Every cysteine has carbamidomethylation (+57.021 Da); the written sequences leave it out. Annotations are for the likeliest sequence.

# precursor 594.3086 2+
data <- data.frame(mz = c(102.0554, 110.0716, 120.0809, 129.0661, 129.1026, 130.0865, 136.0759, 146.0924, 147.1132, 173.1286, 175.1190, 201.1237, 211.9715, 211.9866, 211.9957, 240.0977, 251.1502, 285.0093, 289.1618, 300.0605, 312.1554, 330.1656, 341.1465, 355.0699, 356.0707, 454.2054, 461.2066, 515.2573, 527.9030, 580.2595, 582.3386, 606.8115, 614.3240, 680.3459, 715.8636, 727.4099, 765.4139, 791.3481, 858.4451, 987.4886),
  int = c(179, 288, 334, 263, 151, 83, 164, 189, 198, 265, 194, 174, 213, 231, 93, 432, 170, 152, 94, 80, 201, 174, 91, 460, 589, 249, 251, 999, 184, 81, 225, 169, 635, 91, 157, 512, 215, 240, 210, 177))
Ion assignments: y1 175.1190; y2 289.1618; y4 515.2573; y5 614.3240; y6 727.4099; y7 858.4451; y8 987.4886; b2 201.1237; b3 330.1656; b4 461.2066; b3-H2O 312.1554; a2 173.1286; internal PEN 341.1465; Imm-E 102.0554
Best hit: LSEMIVPENR
Assignment confidence: very strong
PTMs: none | Elemental formula: C50H86N14O17S | Error: +0.9 ppm | Share of listed intensity explained: 42% | Bond coverage: 7 of 9 | Source protein: Transcription elongation factor A N-terminal and central domain-containing protein (TCEANC, Q8N8B7) | Location: 131-140 | Taxon: Homo sapiens | Measured neutral mass: 1186.603 Da | Order not fixed by the main ion series: L1-S2, P7-E8

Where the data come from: The sample material stems from Homo sapiens. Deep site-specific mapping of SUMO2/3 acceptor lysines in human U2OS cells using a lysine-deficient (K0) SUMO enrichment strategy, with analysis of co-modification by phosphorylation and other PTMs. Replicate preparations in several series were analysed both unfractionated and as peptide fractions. Sample details: strain: U2OS; material: cells; method: Q Exactive HF. Enzyme used for proteolysis: trypsin. The peptide ions were fragmented by HCD.